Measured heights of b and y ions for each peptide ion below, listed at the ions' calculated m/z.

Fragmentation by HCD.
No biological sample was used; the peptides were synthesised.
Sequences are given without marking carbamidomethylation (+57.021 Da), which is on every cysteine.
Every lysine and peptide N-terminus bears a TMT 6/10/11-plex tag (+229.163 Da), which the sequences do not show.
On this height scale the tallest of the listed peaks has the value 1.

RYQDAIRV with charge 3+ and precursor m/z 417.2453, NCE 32
118.086 | 0.31 y1
193.639 | 0.22 b1 2+
274.187 | 0.17 y2
339.200 | 0.09 b3 2+
386.271 | 0.08 b1
387.271 | 0.28 y3
396.714 | 1.00 b4 2+
432.232 | 0.48 b5 2+
432.732 | 0.61 y7 2+
458.309 | 0.72 y4
488.774 | 0.57 b6 2+
549.335 | 0.32 b2
573.336 | 0.49 y5
701.394 | 0.08 y6
864.457 | 0.08 y7

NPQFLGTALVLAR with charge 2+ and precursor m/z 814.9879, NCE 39
175.119 | 0.26 y1
246.156 | 0.04 y2
344.213 | 1.00 b1
359.240 | 0.05 y3
441.266 | 0.05 b2
458.309 | 0.04 y4
569.324 | 0.11 b3
571.393 | 0.02 y5
642.430 | 0.03 y6
643.385 | 0.01 y12 2+
716.393 | 0.10 b4
743.477 | 0.02 y7
800.499 | 0.13 y8
829.477 | 0.05 b5
886.498 | 0.02 b6
913.583 | 0.09 y9
987.546 | 0.02 b7
1058.583 | 0.05 b8
1060.651 | 0.10 y10
1171.667 | 0.05 b9
1188.710 | 0.03 y11
1270.736 | 0.02 b10
1285.763 | 0.27 y12

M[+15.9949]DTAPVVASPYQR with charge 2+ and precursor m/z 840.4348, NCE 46
175.119 | 1.00 y1
303.178 | 0.15 y2
361.185 | 0.04 y6 2+
377.206 | 0.04 b1
466.241 | 0.07 y3
492.233 | 0.12 b2
563.294 | 0.56 y4
593.280 | 0.09 b3
650.326 | 0.18 y5
664.317 | 0.25 b4
721.363 | 0.16 y6
761.370 | 0.03 b5
820.431 | 0.12 y7
860.439 | 0.10 b6
919.500 | 0.04 y8
1016.552 | 0.26 y9
1087.589 | 0.37 y10
1188.637 | 0.22 y11
1303.664 | 0.07 y12

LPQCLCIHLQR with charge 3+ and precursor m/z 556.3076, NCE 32
175.119 | 0.19 y1
277.164 | 0.39 y4 2+
303.178 | 0.22 y2
333.706 | 0.09 y5 2+
343.254 | 0.50 b1
413.721 | 0.16 y6 2+
416.262 | 0.47 y3
440.307 | 0.03 b2
470.263 | 0.09 y7 2+
550.279 | 0.08 y8 2+
553.320 | 1.00 y4
568.366 | 0.73 b3
614.308 | 0.01 y9 2+
626.331 | 0.17 b8 2+
662.834 | 0.26 y10 2+
666.405 | 0.57 y5
682.873 | 0.06 b9 2+
728.396 | 0.59 b4
746.902 | 0.05 b10 2+
826.435 | 0.97 y6
841.480 | 0.33 b5
939.519 | 0.28 y7
1001.511 | 0.27 b6
1099.550 | 0.16 y8
1114.595 | 0.16 b7
1227.609 | 0.02 y9

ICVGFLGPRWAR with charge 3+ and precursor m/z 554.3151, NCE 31
175.119 | 0.60 y1
246.156 | 0.04 y2
343.198 | 0.05 y5 2+
343.254 | 0.20 b1
371.709 | 0.09 y6 2+
428.251 | 0.08 y7 2+
432.235 | 0.12 y3
501.785 | 0.02 y8 2+
503.285 | 0.30 b2
530.296 | 0.09 y9 2+
579.830 | 0.11 y10 2+
602.353 | 0.12 b3
615.355 | 0.16 b9 2+
659.375 | 0.94 b4
659.846 | 0.59 y11 2+
685.389 | 0.03 y5
708.395 | 0.11 b10 2+
742.411 | 0.07 y6
743.913 | 0.67 b11 2+
806.443 | 1.00 b5
919.527 | 0.18 b6
976.549 | 0.10 b7
1059.585 | 0.02 y9

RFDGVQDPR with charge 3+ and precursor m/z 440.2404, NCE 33
175.119 | 0.15 y1
272.172 | 0.94 y2
324.687 | 0.18 b3 2+
353.198 | 0.04 b4 2+
402.732 | 0.03 b5 2+
466.761 | 0.15 b6 2+
515.257 | 0.01 y4
524.275 | 1.00 b7 2+
671.347 | 0.01 y6
705.388 | 0.01 b4
804.457 | 0.02 b5

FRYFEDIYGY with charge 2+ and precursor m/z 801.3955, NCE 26
182.081 | 0.08 y1
239.103 | 0.11 y2
402.166 | 0.11 y3
486.761 | 0.07 b5 2+
533.340 | 0.02 b2
544.274 | 1.00 b6 2+
600.816 | 0.34 b7 2+
682.348 | 0.77 b8 2+
710.859 | 0.50 b9 2+
843.471 | 0.02 b4
972.514 | 0.04 b5
1087.541 | 0.27 b6
1200.625 | 0.29 b7
1225.552 | 0.02 y9
1363.688 | 0.12 b8
1420.710 | 0.07 b9